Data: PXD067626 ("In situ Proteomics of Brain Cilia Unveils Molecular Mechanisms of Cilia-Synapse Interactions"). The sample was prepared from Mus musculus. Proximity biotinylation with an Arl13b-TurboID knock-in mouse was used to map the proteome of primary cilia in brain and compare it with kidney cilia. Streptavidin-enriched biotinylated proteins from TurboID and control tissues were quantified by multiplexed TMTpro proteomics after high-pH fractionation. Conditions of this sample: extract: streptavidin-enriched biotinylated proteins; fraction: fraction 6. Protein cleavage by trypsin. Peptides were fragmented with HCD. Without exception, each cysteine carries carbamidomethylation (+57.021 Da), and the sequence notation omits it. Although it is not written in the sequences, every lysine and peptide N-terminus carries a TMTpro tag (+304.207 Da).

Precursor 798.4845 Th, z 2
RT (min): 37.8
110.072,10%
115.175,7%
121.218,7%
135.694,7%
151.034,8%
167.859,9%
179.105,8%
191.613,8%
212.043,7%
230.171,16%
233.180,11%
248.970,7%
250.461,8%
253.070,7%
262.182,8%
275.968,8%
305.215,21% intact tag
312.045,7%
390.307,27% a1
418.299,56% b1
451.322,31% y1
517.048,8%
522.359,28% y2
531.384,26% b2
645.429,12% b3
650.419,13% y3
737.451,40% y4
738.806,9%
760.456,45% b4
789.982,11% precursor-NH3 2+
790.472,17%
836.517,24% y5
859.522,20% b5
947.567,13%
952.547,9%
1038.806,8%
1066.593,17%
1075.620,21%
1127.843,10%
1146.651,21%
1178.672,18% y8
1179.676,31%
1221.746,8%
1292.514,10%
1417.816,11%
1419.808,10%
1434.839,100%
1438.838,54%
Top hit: ILNDVSQAK
P(correct): 0.99
Competing matches: n/a
Elemental formula: C58[13C]14H124N14[15N]4O21; Intensity explained: 43%; Bonds covered: 8 of 8; Protein match: Peroxisomal carnitine O-octanoyltransferase (Crot, Q9DC50); Protein positions: 376-384; Observed mass: 1594.954 Da